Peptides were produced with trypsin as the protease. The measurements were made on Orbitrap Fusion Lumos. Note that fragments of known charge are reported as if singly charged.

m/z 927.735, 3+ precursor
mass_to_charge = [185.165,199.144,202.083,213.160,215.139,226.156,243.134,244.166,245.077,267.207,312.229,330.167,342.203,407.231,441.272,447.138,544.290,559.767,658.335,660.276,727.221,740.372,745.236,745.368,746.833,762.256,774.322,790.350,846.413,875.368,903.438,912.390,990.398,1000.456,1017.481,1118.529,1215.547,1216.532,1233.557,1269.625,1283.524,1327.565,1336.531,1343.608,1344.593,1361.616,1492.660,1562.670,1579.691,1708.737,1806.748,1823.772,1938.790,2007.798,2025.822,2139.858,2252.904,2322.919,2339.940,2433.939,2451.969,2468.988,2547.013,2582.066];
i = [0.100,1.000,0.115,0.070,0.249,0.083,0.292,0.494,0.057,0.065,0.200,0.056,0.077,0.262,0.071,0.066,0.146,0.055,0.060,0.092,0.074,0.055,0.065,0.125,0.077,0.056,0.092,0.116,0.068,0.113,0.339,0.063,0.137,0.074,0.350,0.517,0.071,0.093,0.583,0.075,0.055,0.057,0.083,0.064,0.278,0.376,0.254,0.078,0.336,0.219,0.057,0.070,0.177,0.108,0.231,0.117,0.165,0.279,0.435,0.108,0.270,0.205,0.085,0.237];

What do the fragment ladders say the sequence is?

Precursor record: m/z 927.735 | charge 3+ | neutral mass 2780.183 Da.

y ions in order from the C-terminus, measured from water plus a proton (19.018):
y2 244.166: +225.148 = a gap that could be K + P
y3 407.231: +163.065 = Y
y4 544.290: +137.059 = H
y5 658.335: +114.045 = N
y6 745.368: +87.033 = S
y7 846.413: +101.045 = T
y8 903.438: +57.025 = G
y9 1017.481: +114.043 = N
y10 1118.529: +101.048 = T
y11 1233.557: +115.028 = D
y12 1361.616: +128.059 = Q
y13 1492.660: +131.044 = M
y14 1579.691: +87.031 = S
y15 1708.737: +129.046 = E
y16 1823.772: +115.035 = D
y17 1938.790: +115.018 = D
y18 2025.822: +87.032 = S
y19 2139.858: +114.036 = N
Step from the final y ion to the whole peptide (MH+): 641.33 = an unread stretch

b series, N-terminal residue first, counted from a proton (1.007):
b2 199.144: +198.137 = tentatively V + V
b3 312.229: +113.085 = L/I
b4 441.272: +129.043 = E

From b 441.272, y 2139.858 and the neutral mass: 201.07 = a gap that could be N + S

That gives [198.137]LE[201.07]NSDDESMQDTNGTSNHY[225.148]; these steps do not settle the rest. Read L as L or I.

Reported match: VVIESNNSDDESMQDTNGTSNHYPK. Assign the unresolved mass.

Gap 198.137 -> VV (198.137)
Gap 201.07 -> SN (201.075)
Gap 225.148 -> PK (225.148)
The peptide's calculated mass is 2780.183 Da.

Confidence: near certain, 99%
Peak identities: y2+ 244.166, y3+ 407.231, y4+ 544.290, y5+ 658.335, y6+ 745.368, y7+ 846.413, y8+ 903.438, y9+ 1017.481, y10+ 1118.529, y10++ 559.767, y11+ 1233.557, y12+ 1361.616, y13+ 1492.660, y13++ 746.833, y14+ 1579.691, y14++ 790.350, y15+ 1708.737, y16+ 1823.772, y16++ 912.390, y17+ 1938.790, y18+ 2025.822, y19+ 2139.858, b2+ 199.144, b3+ 312.229, b4+ 441.272, y2-H2O+ 226.156, y9-NH3+ 1000.456, y11-H2O+ 1215.547, y11-NH3+ 1216.532, y12-H2O+ 1343.608, y12-NH3+ 1344.593, y14-NH3+ 1562.670, y16-NH3+ 1806.748, y18-H2O+ 2007.798, y21-H2O+ 2322.919, y22-H2O+ 2451.969, y23-NH3++ 1283.524, VI-CO internal 185.165, SN internal 202.083, VI internal 213.160, IE-CO internal 215.139, IE internal 243.134, DE internal 245.077, IES internal 330.167, VIE internal 342.203, SDDE internal 447.138